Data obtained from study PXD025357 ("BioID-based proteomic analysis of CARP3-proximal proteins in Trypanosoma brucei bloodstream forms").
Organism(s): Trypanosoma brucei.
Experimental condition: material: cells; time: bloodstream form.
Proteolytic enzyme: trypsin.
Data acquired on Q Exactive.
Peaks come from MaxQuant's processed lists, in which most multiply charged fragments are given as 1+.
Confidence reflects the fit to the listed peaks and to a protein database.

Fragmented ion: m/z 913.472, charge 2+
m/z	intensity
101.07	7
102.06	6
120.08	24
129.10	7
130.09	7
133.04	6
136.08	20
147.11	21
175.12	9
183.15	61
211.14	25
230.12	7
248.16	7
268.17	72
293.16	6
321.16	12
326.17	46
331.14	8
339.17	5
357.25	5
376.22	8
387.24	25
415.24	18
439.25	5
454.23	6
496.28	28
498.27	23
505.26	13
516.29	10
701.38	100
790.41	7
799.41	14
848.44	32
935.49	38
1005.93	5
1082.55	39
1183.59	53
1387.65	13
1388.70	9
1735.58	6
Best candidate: [+27.9949]-TVPLGFTFSFPVEQTK
How sure: fairly confident, 85%
Modified residues: formylation on the N-terminus
Formula: C87H128N18O25
Calculated mass: 1824.9298 Da
Bonds covered: 13 of 15
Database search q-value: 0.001
Stretches of unproven order: T1-V2, P11-V12
Peak identities: 101.07 = imm Q; 102.06 = a1; 120.08 = imm F; 129.10 = y1-H2O; 130.09 = y1-NH3; 147.11 = y1; 183.15 = int. PL-CO; 211.14 = int. PL; 248.16 = y2; 268.17 = int. PLG; 326.17 = b3; 376.22 = y3; 415.24 = int. PLGF; 439.25 = b4; 496.28 = b5; 505.26 = y4; 701.38 = y6; 790.41 = y14-H2O²⁺; 799.41 = y14²⁺; 848.44 = y7; 935.49 = y8; 1082.55 = y9; 1183.59 = y10